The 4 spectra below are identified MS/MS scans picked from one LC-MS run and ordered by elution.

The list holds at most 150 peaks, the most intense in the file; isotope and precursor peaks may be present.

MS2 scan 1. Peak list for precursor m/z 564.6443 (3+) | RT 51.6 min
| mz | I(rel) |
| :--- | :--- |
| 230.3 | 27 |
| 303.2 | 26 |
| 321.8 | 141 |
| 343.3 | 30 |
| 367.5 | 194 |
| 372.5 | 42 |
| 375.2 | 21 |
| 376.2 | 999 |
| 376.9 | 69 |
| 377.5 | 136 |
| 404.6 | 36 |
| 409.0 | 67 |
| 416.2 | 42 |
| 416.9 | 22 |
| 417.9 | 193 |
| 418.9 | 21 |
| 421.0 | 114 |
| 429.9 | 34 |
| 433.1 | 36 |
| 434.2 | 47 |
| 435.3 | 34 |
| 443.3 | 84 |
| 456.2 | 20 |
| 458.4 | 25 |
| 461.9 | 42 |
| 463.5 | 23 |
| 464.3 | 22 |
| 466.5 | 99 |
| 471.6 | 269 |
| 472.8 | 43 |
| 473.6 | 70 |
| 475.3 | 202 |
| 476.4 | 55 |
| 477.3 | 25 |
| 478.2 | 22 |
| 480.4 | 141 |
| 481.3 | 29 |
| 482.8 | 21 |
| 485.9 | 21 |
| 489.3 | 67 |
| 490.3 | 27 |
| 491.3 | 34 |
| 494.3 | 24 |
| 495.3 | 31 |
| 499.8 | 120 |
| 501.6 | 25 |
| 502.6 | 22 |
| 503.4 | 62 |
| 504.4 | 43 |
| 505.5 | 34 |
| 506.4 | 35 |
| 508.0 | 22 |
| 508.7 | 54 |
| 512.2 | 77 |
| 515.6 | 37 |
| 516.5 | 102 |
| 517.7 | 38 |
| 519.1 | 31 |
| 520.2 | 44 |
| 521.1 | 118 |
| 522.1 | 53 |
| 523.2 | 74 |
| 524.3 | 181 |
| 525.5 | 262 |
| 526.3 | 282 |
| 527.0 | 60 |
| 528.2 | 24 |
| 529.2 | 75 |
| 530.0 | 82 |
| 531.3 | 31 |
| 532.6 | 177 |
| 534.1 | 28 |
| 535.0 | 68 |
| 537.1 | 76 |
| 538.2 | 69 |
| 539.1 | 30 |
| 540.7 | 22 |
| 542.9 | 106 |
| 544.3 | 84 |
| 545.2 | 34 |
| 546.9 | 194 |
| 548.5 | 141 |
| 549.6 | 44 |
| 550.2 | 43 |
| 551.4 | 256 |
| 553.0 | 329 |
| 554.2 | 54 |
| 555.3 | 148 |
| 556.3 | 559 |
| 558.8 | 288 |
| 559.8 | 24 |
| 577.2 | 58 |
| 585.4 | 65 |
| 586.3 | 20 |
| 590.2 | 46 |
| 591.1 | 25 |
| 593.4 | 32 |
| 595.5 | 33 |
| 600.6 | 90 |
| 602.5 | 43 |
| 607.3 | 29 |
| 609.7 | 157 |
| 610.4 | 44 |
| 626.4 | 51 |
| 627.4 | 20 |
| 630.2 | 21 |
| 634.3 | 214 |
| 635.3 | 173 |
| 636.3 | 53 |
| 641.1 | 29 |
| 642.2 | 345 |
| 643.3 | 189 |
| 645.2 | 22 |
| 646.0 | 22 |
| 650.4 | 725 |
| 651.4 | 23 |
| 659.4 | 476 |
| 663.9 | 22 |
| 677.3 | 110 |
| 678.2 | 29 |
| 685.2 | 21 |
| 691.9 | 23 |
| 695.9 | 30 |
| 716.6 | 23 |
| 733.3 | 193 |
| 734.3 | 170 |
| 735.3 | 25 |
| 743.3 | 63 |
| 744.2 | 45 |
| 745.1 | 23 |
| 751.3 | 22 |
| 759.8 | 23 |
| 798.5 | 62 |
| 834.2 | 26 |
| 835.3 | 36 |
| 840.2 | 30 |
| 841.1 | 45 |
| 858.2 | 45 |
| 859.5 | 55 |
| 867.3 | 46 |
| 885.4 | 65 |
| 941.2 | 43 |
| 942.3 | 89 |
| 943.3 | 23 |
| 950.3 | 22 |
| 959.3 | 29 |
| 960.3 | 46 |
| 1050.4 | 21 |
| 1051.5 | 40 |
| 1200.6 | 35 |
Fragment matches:
y_5 642.2
y_5++ 321.8
y_6 +T 743.3
y_8 +TD 959.3
y_8++ 480.4
y_9++ +V 530.0
b_2 +[TMT6plex]-GF 434.2
b_3 +S 521.1
b_4 +I 634.3
b_5 +V 733.3
b_6++ +T 417.9
b_7++ +D 475.3
b_8 +T 1050.4
b_8++ 526.3
precursor-H2O+++ 558.8
b_3 isotope 522.1
y_5 isotope 643.3
ID: [TMT6plex]-GFSIVTDTPELQR
How sure: 99%
Not ruled out: none found
Monoisotopic mass: 1690.9093 Da; Cleavages seen: 7 of 12; Protein match: Isoform 2 of Nebulette (NEBL, O76041-2); Precursor neutral mass: 1690.911 Da

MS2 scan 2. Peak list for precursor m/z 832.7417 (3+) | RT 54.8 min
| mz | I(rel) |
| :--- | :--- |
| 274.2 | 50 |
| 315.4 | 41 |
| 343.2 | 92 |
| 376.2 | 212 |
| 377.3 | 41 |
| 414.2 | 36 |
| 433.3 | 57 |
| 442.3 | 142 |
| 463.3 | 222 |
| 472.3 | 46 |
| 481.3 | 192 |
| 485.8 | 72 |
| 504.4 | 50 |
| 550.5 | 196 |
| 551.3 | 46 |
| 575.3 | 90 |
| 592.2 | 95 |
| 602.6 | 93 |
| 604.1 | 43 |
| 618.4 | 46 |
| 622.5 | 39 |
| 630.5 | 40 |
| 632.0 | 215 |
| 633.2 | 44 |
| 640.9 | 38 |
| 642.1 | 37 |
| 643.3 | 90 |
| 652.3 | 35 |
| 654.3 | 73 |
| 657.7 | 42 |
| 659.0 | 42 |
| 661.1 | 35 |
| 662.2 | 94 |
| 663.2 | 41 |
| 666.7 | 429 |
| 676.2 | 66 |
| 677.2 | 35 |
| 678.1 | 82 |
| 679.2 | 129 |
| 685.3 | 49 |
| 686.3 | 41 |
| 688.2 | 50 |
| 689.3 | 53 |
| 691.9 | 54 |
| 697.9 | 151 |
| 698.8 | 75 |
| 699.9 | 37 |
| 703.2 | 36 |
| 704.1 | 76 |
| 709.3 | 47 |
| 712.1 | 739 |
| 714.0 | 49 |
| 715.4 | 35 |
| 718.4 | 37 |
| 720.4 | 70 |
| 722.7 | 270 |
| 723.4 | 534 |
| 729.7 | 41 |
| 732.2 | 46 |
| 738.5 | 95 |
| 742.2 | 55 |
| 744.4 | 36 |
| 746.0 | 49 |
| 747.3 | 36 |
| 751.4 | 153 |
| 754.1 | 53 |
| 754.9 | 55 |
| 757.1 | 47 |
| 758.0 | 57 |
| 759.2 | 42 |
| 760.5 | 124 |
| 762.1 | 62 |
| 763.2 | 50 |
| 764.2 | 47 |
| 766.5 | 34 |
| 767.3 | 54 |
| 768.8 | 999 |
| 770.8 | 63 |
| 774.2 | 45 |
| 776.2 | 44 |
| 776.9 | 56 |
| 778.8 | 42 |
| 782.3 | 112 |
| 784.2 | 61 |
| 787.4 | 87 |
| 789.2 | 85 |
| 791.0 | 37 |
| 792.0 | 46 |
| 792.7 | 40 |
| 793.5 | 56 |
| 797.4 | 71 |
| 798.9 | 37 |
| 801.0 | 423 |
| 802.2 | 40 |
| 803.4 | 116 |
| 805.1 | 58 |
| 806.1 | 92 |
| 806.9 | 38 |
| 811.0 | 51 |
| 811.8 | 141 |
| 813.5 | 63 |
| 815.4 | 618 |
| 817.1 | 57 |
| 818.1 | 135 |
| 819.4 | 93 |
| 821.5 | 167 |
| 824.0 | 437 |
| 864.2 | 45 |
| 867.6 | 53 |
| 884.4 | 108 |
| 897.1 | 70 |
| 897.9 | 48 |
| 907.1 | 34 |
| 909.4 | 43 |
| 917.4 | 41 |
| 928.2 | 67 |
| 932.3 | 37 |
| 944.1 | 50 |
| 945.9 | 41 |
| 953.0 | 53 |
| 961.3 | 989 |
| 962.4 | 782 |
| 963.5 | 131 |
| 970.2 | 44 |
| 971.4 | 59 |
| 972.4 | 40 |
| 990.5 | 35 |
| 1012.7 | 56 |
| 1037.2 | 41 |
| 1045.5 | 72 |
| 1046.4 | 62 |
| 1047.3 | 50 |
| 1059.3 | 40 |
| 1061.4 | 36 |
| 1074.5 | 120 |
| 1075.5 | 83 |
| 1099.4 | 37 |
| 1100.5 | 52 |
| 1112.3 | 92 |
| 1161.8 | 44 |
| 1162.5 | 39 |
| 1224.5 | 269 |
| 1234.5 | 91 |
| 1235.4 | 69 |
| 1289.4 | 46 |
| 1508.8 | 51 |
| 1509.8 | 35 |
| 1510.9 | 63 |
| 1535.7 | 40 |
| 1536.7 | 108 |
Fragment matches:
y_2 +VR 274.2
y_5 +GED 575.3
y_6 +S 662.2
y_9++ +PTT 481.3
y_10 +I 1074.5
y_11 +C[Carbamidomethyl] 1234.5
b_1 +[TMT6plex]-L 343.2
b_3 +HY 643.3
b_7++ 550.5
b_8++ +Y 632.0
b_9++ +C[Carbamidomethyl] 712.1
b_10++ +I 768.8
b_17++ 1112.3
y_9 or b_14++ 961.3
y_6 isotope 663.2
y_10 isotope 1075.5
y_11 isotope 1235.4
ID: [TMT6plex]-LHYPMVEYC[Carbamidomethyl]IPTTSGEDVR
How sure: 99%
Not ruled out: none found
Monoisotopic mass: 2495.2028 Da; Cleavages seen: 9 of 18; Protein match: Utrophin (UTRN, P46939); Precursor neutral mass: 2495.203 Da

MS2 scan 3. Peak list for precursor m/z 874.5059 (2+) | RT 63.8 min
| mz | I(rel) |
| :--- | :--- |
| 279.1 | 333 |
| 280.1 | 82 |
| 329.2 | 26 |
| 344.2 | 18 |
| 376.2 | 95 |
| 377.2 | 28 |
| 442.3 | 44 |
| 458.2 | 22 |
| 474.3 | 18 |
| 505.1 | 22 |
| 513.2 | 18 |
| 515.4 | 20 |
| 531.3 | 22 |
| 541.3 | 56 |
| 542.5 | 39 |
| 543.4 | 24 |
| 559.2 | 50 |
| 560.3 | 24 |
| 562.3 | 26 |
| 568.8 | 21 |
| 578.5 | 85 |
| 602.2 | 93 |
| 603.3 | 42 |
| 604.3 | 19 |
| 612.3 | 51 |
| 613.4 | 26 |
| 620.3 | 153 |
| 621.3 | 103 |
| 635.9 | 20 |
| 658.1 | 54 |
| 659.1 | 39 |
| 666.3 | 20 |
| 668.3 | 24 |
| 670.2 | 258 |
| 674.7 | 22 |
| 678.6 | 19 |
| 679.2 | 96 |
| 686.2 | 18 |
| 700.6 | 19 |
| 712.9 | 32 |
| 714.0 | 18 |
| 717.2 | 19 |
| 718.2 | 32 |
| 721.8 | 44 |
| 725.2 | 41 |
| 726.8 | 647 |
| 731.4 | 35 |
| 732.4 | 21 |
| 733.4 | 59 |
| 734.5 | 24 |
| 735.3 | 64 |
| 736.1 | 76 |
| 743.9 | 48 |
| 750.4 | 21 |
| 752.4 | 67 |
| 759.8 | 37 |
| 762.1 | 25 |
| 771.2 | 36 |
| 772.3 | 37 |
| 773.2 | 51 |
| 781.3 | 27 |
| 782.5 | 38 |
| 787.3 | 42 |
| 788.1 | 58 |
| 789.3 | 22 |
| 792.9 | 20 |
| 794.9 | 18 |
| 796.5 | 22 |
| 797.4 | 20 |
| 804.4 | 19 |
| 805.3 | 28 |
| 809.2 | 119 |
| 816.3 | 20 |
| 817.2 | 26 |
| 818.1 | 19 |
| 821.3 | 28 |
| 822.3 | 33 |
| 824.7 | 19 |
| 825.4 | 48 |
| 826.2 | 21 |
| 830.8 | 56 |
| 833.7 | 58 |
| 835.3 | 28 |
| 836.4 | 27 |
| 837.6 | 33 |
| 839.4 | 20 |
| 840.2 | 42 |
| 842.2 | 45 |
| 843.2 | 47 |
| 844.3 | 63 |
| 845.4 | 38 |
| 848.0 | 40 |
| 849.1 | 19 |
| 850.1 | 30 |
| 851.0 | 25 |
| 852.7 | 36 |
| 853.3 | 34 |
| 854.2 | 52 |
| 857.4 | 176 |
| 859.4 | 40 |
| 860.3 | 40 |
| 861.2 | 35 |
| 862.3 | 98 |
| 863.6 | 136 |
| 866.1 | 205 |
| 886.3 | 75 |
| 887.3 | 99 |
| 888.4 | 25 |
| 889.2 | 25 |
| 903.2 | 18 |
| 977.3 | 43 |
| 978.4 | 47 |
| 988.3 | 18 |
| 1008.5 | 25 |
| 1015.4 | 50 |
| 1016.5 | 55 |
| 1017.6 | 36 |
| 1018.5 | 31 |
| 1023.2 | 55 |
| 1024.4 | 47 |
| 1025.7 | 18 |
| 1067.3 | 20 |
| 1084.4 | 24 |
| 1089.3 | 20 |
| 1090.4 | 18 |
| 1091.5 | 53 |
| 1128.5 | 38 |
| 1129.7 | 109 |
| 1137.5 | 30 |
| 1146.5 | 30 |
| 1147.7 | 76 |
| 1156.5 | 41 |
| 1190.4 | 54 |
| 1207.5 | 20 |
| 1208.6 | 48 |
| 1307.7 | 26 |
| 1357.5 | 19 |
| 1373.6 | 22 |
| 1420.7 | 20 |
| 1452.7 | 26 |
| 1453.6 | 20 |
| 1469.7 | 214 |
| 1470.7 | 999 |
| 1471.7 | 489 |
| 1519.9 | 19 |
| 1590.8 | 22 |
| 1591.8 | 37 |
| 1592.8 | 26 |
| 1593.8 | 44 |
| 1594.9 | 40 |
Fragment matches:
y_1 +K[TMT6plex] 376.2
y_3 +PF 620.3
y_4 +L 733.4
y_5 +E 862.3
b_2 +[TMT6plex]-NN 458.2
b_3 +T 559.2
b_4 +V 658.1
b_5 +I 771.2
b_6 +D 886.3
b_7 +E 1015.4
b_8 +L 1128.5
y_3-H2O 602.2
b_9-H2O 1207.5
b_9-NH3 1208.6
a_3 531.3
y_1 isotope 377.2
b_3 isotope 560.3
y_4 isotope 734.5
ID: [TMT6plex]-NNTVIDELPFK[TMT6plex]
How sure: 90%
Not ruled out: none found
Monoisotopic mass: 1746.9922 Da; Cleavages seen: 8 of 10; Protein match: GRB2-associated-binding protein 2 (GAB2, Q9UQC2); Precursor neutral mass: 1746.997 Da

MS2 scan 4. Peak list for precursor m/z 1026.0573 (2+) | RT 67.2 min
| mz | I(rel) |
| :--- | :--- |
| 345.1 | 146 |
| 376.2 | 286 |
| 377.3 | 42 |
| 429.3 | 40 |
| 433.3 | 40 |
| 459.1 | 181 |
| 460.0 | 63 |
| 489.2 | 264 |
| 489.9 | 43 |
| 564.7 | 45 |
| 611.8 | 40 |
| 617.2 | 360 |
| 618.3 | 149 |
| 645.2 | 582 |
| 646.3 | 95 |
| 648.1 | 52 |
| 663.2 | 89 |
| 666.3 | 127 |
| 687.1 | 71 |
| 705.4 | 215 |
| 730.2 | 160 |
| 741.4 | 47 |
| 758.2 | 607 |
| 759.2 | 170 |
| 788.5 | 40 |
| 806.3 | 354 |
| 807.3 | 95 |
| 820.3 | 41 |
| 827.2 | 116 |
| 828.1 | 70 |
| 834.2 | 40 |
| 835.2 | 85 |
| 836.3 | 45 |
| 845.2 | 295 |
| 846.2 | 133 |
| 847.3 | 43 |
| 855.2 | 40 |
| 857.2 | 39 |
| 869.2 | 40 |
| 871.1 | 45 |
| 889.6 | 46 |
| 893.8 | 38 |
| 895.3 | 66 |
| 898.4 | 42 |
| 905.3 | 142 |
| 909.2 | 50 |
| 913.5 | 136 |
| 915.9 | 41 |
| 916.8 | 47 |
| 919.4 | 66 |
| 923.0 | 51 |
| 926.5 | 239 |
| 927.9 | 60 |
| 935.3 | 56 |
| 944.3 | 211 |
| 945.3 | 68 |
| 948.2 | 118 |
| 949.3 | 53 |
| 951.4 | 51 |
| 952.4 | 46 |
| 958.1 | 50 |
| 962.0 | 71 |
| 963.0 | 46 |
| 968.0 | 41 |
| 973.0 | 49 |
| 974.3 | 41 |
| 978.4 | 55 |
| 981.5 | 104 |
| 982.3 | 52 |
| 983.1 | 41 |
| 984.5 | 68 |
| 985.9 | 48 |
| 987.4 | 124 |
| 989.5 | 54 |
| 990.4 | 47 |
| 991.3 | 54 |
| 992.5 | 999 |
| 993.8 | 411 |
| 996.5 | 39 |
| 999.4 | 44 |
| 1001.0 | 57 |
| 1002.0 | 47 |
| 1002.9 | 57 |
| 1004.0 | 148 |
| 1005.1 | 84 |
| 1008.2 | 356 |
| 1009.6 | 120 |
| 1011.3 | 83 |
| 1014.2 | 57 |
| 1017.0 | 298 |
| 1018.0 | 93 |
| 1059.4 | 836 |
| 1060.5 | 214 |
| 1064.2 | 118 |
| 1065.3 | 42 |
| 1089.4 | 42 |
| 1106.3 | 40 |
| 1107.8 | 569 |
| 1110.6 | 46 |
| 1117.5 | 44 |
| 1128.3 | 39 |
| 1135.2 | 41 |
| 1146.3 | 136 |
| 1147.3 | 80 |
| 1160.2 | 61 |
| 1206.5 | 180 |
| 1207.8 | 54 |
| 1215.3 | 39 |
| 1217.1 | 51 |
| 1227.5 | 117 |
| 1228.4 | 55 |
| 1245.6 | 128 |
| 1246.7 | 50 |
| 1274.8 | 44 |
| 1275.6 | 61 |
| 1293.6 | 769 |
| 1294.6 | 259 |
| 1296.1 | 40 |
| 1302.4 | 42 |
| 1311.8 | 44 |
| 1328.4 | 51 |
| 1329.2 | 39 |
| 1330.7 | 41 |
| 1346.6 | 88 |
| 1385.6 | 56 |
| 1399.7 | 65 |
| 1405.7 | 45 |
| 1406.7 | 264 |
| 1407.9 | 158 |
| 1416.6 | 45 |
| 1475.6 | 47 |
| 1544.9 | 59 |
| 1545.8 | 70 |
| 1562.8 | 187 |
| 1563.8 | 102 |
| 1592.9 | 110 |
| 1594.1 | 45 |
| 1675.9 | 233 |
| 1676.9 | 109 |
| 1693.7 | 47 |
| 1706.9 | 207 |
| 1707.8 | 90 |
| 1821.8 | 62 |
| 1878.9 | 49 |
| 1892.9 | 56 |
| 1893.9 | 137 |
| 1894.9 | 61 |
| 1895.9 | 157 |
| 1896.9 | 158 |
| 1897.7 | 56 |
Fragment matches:
y_1 +K[TMT6plex] 376.2
y_2 +I 489.2
y_4 +SE 705.4
y_5 +T 806.3
y_6 +V 905.3
y_7 +S 992.5
y_8 +D 1107.8
y_9 +V 1206.5
y_10 +S 1293.6
y_11 +I 1406.7
y_12 +W 1592.9
y_13 +N 1706.9
b_1 +[TMT6plex]-D 345.1
b_2 +N 459.1
b_3 +W 645.2
b_4 +I 758.2
b_5 +S 845.2
b_6 +V 944.3
b_7 +D 1059.4
b_8 +S 1146.3
b_9 +V 1245.6
b_10 +T 1346.6
b_12 +SE 1562.8
b_13 +I 1675.9
y_8-H2O 1089.4
y_10-H2O 1275.6
b_4-NH3 741.4
b_5-H2O 827.2
b_6-H2O 926.5
b_9-H2O 1227.5
b_11-NH3 1416.6
a_3 617.2
a_4 730.2
precursor-H2O++ 1017.0
y_1 isotope 377.3
b_2 isotope 460.0
b_3 isotope 646.3
b_4 isotope 759.2
y_5 isotope 807.3
b_5-H2O isotope 828.1
b_5 isotope 846.2
b_6 isotope 945.3
b_7 isotope 1060.5
b_8 isotope 1147.3
b_9 isotope 1246.7
y_10 isotope 1294.6
y_11 isotope 1407.9
b_12 isotope 1563.8
y_12 isotope 1594.1
b_13 isotope 1676.9
y_13 isotope 1707.8
ID: [TMT6plex]-DNWISVDSVTSEIK[TMT6plex]
How sure: 99%
Not ruled out: none found
Monoisotopic mass: 2050.0988 Da; Cleavages seen: 12 of 13; Protein match: Desmoglein-2 (DSG2, Q14126); Precursor neutral mass: 2050.100 Da

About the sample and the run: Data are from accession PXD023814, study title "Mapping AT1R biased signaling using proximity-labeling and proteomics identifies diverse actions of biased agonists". Species: Homo sapiens. Experimental condition: material: cells (streptavidin-enriched proximity-labeled proteins); genotype: doxycycline-inducible AT1R-APEX overexpression; extract: biotin-streptavidin enrichment; method: TMT multiplexed labeling, Orbitrap. The proteins were cleaved with trypsin. The peptide ions were fragmented by CID. MS2 resolution: low (0.5 m/z tolerance).